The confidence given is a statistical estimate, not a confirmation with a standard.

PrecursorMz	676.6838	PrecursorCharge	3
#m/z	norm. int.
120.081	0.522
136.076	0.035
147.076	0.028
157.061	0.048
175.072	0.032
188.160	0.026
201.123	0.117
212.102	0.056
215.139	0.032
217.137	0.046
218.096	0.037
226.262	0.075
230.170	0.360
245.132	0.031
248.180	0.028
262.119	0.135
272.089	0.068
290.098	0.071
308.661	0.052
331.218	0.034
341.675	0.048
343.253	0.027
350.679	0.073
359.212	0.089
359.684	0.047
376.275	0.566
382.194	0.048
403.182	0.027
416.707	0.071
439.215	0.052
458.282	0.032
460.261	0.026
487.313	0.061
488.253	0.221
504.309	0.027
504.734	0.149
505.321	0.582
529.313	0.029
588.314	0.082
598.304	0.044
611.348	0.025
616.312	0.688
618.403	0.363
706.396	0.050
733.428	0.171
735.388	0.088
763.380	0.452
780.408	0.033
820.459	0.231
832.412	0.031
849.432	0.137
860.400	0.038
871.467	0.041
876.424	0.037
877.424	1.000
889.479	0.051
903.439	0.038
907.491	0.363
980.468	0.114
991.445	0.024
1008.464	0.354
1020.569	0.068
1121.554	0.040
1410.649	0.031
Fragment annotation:
376.275  y1
505.321  y2
618.403  y3
733.428  y4
820.459  y5
907.491  y6
1020.569  y7
359.212  b1
488.253  b2
616.312  b3
763.380  b4
877.424  b5
1008.464  b6
1121.554  b7
1410.649  b10
889.479  y6-H2O
598.304  b3-H2O
860.400  b5-NH3
991.445  b6-NH3
331.218  a1
460.261  a2
588.314  a3
735.388  a4
849.432  a5
980.468  a6
147.076  internal SS-CO
157.061  internal SS-H2O
175.072  internal SS
201.123  internal LS
217.137  internal ML-CO
245.132  internal ML
262.119  internal FN
272.089  internal SSD-H2O
290.098  internal SSD
403.182  internal LSSD
120.081  imm. F
230.170  tag ion
Interpretation: (tmt)-EEQFNMLSSDLEK(tmt), probability 0.99
Modified residues: a TMT 6/10/11-plex tag on the N-terminus and a TMT 6/10/11-plex tag on K13

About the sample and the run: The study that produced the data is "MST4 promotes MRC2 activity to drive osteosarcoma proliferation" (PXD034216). Origin (species): Homo sapiens. Recorded for this sample: strain: SaOS-2; material: osteosarcoma cells; tmt mix: MST4 overexpression and empty vector control, three replicates each. Enzyme: trypsin. The fragmentation method was HCD, and the measurements were made on Orbitrap Fusion.